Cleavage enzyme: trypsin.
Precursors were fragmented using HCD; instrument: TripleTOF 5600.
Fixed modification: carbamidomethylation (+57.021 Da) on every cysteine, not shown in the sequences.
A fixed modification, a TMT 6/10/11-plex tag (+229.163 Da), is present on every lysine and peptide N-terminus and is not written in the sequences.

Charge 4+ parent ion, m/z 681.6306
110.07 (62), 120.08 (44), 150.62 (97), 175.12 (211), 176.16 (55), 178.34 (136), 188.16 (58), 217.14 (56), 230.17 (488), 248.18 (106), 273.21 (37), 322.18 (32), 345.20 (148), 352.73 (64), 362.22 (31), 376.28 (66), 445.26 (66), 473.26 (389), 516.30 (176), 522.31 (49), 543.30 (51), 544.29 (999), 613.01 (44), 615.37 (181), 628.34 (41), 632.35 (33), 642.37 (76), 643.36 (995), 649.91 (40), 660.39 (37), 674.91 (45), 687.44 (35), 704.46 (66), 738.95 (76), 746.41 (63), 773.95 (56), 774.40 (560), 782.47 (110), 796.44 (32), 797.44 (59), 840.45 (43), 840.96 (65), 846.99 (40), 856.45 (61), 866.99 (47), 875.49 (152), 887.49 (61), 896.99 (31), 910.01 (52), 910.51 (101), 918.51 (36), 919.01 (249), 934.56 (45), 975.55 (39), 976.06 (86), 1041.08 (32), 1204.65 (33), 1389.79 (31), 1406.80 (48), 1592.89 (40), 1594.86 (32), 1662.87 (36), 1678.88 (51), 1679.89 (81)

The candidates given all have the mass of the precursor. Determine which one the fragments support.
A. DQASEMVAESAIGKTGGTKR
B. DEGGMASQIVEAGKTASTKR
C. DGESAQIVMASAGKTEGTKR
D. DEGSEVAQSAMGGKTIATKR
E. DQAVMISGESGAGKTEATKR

E, that is, DQAVMISGESGAGKTEATKR. A count of matched b and y ions gives 4 for A, 2 for B, 3 for C, 4 for D and 19 for E.

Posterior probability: 0.99
Fragment assignments: y1 = 175.12 | cleaved tag = 230.17 | b1 = 345.20 | y4^2 = 352.73 | a2 = 445.26 | b2 = 473.26 | a3 = 516.30 | b3 = 544.29 | y14^3 = 613.01 | a4 = 615.37 | b4 = 643.36 | y8^2 = 674.91 | y4-17 = 687.44 | y4 = 704.46 | y10^2 = 738.95 | a5 = 746.41 | y11-17^2 = 773.95 | b5 = 774.40 | y11^2 = 782.47 | y12^2 = 846.99 | y13-17^2 = 866.99 | y13^2 = 875.49 | b6 = 887.49 | y14-18^2 = 910.01 | y14-17^2 = 910.51 | y14^2 = 919.01 | y6 = 934.56 | y15^2 = 975.55 | y15^2 M+1 = 976.06 | y16^2 = 1041.08